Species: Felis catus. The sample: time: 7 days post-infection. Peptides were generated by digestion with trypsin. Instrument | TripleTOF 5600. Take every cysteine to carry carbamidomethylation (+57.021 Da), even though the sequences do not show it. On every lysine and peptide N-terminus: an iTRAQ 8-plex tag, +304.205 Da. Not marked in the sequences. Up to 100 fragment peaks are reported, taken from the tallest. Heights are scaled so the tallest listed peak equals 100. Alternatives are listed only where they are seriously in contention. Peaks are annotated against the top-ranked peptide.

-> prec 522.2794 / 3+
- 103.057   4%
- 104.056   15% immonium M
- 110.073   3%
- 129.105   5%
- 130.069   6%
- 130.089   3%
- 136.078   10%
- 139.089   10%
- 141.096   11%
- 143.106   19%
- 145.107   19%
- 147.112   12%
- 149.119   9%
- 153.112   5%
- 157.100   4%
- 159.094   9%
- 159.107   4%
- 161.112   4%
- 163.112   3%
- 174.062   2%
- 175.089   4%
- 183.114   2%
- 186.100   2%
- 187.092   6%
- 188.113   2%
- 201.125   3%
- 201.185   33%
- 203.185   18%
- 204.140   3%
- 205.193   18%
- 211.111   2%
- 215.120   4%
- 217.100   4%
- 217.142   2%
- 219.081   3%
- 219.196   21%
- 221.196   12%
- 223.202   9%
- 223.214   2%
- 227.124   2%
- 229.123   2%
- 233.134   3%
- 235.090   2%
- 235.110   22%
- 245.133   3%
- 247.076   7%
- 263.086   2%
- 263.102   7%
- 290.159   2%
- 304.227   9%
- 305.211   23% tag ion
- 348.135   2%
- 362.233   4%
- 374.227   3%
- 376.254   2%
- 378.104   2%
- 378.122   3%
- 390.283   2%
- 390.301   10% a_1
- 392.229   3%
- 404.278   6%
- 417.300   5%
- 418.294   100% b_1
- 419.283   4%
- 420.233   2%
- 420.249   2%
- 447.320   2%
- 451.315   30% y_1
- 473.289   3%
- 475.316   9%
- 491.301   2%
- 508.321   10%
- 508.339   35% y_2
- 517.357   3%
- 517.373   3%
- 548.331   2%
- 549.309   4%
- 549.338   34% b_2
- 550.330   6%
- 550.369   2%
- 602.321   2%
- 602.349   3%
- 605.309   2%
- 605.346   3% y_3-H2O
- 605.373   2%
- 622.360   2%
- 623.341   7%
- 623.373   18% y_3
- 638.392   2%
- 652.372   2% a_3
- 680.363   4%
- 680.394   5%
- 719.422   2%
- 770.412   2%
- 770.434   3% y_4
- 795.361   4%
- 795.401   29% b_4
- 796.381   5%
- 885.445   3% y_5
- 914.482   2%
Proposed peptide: LMMDFDGK [secure]
Molecular formula: C55[13C]14H113N15[15N]2O19S2
Mass error: -5.5 ppm
From protein: RNA-binding protein 47 (RBM47, A0ABI7YPA3)
Location: 139-146
Observed mass: 1563.816 Da